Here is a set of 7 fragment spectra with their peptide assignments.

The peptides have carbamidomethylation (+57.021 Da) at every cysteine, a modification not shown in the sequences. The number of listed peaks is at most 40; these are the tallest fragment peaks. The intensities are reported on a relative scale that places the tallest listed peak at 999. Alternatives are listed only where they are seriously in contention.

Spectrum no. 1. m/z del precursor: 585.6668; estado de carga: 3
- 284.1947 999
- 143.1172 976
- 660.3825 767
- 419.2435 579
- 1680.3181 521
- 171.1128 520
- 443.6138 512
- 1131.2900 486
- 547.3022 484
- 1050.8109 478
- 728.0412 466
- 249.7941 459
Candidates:
  AVLLGLASNQQLQPFR [90%]
Mods: none; Monoisotopic mass: 1753.9839 Da; Matched intensity: 60%; Stretches of unproven order: A1-V2, L4-Q11, P14-R16
Peak annotations: b(3) at 284.1947, a(2) at 143.1172, y(5) at 660.3825, y(3) at 419.2435, b(2) at 171.1128, y(4) at 547.3022

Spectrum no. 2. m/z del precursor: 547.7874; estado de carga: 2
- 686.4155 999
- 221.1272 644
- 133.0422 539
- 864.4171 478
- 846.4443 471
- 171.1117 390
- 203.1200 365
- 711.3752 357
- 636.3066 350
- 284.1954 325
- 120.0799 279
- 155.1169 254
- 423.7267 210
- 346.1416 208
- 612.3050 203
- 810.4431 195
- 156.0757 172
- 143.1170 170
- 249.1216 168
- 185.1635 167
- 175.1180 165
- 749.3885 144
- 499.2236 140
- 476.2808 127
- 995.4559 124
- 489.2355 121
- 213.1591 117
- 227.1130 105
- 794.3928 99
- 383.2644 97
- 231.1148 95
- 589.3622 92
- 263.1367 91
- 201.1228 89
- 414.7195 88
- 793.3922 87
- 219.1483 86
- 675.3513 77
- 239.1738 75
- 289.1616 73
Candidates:
  TFCPITSLR [99%]
Mods: only the fixed ones; Monoisotopic mass: 1093.5590 Da; Matched intensity: 43%; Stretches of unproven order: T1-F2, T6-L8
Peak annotations: y(6) at 686.4155, a(2) at 221.1272, imm C(cam) at 133.0422, y(7) at 846.4443, imm F at 120.0799, y(7)²⁺ at 423.7267, b(2) at 249.1216, y(1) at 175.1180, y(4) at 476.2808, b(2)-H2O at 231.1148, y(5) at 589.3622, y(7)-H2O²⁺ at 414.7195

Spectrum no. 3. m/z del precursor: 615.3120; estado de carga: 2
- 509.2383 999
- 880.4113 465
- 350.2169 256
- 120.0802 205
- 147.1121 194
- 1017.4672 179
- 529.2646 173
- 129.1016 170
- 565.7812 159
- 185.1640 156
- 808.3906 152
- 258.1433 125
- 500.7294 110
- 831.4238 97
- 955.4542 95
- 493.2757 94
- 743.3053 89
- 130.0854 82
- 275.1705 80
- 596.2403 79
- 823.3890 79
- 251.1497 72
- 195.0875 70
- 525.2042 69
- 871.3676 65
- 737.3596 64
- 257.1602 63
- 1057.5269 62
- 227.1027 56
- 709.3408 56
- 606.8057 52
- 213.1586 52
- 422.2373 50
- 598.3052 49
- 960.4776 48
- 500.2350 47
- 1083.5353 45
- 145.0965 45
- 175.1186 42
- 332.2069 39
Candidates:
  VLHGNTDAFQK [90%]
Mods: none; Monoisotopic mass: 1228.6200 Da; Matched intensity: 82%; Stretches of unproven order: T6-D7
Peak annotations: y(9)²⁺ at 509.2383, y(8) at 880.4113, b(3) at 350.2169, imm F at 120.0802, y(1) at 147.1121, y(9) at 1017.4672, y(1)-H2O at 129.1016, y(10)²⁺ at 565.7812, a(2) at 185.1640, b(8) at 808.3906, y(2)-NH3 at 258.1433, y(9)-NH3²⁺ at 500.7294, b(9) at 955.4542, y(4) at 493.2757, y(1)-NH3 at 130.0854, y(2) at 275.1705, y(7) at 823.3890, int(LH) at 251.1497, int(HG) at 195.0875, b(7) at 737.3596, y(2)-H2O at 257.1602, y(6) at 709.3408, prec-NH3²⁺ at 606.8057, b(2) at 213.1586, y(3) at 422.2373, y(9)-H2O²⁺ at 500.2350, b(3)-H2O at 332.2069

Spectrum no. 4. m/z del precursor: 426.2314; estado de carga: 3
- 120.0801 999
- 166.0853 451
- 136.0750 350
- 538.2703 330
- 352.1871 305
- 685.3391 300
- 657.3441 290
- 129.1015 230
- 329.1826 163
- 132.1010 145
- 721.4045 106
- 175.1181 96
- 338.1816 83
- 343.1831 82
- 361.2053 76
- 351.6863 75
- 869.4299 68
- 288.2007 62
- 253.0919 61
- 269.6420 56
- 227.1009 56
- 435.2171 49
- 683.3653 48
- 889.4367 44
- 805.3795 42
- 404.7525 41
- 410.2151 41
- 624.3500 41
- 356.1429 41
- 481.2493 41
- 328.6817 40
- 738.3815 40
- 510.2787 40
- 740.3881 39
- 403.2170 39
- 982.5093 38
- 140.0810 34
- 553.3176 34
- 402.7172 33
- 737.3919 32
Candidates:
  KKEGAPEELYL [99%]
Mods: none; Monoisotopic mass: 1275.6711 Da; Matched intensity: 18%; Stretches of unproven order: E3-E7
Peak annotations: imm Y at 136.0750, b(2)²⁺ at 129.1015, y(1) at 132.1010, b(8) at 869.4299, b(8)²⁺ at 435.2171, b(7) at 740.3881, b(9) at 982.5093

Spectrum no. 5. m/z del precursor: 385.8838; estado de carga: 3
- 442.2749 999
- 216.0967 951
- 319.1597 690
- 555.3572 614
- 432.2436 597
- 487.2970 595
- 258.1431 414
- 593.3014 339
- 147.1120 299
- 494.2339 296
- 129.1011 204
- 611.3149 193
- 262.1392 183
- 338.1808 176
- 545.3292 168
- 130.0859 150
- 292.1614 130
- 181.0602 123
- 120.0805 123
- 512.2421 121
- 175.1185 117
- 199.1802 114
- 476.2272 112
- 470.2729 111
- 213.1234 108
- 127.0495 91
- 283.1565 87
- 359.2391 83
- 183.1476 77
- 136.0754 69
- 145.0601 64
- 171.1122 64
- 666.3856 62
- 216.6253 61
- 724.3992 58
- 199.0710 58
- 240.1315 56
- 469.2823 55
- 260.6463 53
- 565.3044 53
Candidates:
  SLHSSVLIGDK [99%]
Mods: none; Monoisotopic mass: 1154.6295 Da; Matched intensity: 40%; Stretches of unproven order: S1-H3
Peak annotations: y(3) at 319.1597, y(4) at 432.2436, b(6)-H2O at 593.3014, y(1) at 147.1120, b(5)-H2O at 494.2339, y(1)-H2O at 129.1011, b(6) at 611.3149, y(2) at 262.1392, b(3) at 338.1808, y(5) at 545.3292, y(1)-NH3 at 130.0859, b(5) at 512.2421, y(4)²⁺ at 216.6253, b(7) at 724.3992

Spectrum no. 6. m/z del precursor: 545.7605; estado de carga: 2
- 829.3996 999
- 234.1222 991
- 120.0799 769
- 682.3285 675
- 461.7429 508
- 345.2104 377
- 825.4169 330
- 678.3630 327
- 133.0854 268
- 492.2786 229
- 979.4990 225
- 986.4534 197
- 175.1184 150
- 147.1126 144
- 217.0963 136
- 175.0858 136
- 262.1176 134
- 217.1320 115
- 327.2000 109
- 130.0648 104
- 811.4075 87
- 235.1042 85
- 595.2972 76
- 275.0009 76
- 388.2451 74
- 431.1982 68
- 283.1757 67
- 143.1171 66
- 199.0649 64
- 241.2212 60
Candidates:
  NFFSCIFR [95%]
Mods: only the fixed ones; Monoisotopic mass: 1089.5066 Da; Matched intensity: 50%; Stretches of unproven order: N1-F2, C5-F7
Peak annotations: y(6) at 829.3996, a(2) at 234.1222, imm F at 120.0799, y(5) at 682.3285, y(1) at 175.1184, b(2) at 262.1176, y(4) at 595.2972

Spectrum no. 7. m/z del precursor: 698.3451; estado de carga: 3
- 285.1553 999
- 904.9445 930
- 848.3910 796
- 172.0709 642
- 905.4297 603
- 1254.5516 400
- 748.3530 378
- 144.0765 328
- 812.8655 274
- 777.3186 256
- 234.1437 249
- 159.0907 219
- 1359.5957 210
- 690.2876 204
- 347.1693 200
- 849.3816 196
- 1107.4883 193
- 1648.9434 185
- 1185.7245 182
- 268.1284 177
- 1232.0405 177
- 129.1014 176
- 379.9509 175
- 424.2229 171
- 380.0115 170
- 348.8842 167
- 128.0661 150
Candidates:
  NGLIAELQFDKEDAEWSK [90%]
Mods: none; Monoisotopic mass: 2092.0113 Da; Matched intensity: 55%; Stretches of unproven order: N1-G2, L7-Q8, D10-W16, S17-K18
Peak annotations: b(3) at 285.1553, y(14)²⁺ at 848.3910, b(2) at 172.0709, y(10) at 1254.5516, y(12)²⁺ at 748.3530, a(2) at 144.0765, y(13)²⁺ at 812.8655, y(2) at 234.1437, imm W at 159.0907, y(9) at 1107.4883, b(3)-NH3 at 268.1284, y(1)-H2O at 129.1014

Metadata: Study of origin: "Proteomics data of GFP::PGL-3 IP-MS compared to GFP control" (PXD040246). The sample was prepared from Caenorhabditis elegans. Peptides were produced with trypsin as the protease. Precursors were fragmented using HCD; instrument: Orbitrap Exploris 480.